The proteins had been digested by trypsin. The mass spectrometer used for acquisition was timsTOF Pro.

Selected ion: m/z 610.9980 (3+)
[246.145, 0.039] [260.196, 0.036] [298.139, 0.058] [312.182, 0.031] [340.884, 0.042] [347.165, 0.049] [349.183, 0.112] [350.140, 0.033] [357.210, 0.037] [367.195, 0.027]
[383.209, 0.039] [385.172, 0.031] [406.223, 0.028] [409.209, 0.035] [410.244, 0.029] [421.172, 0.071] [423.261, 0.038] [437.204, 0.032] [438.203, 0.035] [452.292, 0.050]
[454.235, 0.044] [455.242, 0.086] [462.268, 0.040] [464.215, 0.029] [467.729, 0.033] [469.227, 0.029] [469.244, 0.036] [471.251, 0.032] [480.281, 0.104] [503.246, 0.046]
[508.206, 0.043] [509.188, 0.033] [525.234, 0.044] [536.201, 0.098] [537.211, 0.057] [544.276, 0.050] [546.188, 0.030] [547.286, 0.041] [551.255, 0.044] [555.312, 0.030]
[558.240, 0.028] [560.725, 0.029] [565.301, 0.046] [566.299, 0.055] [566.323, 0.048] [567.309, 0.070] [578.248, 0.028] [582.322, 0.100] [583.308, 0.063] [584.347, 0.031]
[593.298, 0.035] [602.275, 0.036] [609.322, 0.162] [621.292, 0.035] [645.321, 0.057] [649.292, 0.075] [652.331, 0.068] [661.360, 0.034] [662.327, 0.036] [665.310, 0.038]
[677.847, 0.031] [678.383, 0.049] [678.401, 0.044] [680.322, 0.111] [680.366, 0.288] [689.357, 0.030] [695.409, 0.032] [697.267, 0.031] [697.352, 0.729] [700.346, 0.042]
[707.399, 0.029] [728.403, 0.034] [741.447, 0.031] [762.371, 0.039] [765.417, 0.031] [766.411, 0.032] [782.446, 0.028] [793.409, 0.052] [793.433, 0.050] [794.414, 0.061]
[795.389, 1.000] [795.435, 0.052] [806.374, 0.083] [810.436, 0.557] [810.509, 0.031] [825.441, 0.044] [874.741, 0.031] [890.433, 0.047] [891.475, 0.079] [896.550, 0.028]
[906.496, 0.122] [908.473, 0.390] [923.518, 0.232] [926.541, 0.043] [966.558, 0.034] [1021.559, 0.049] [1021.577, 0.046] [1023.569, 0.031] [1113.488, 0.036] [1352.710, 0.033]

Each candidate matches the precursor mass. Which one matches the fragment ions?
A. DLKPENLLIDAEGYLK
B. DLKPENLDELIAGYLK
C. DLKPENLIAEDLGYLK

A, i.e. DLKPENLLIDAEGYLK.

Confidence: secure
Labelled peaks: y(2) 260.196, y(3) 423.261, y(4) 480.281, y(5) 609.322, y(6) 680.366, y(7) 795.389, y(8) 908.473, y(9) 1021.559, y(12)(2+) 689.357, b(3) 357.210, b(5) 583.308, b(6) 697.352, b(6)(2+) 349.183, b(7) 810.436, b(8) 923.518, b(8)(2+) 462.268, y(14)-17(2+) 793.433, b(5)-18 565.301, b(6)-17 680.322, b(7)-17 793.409, b(8)-17 906.496, b(10)-18(2+) 567.309, a(5) 555.312, a(7) 782.446, int. AEGY 421.172, int. KPEN 469.244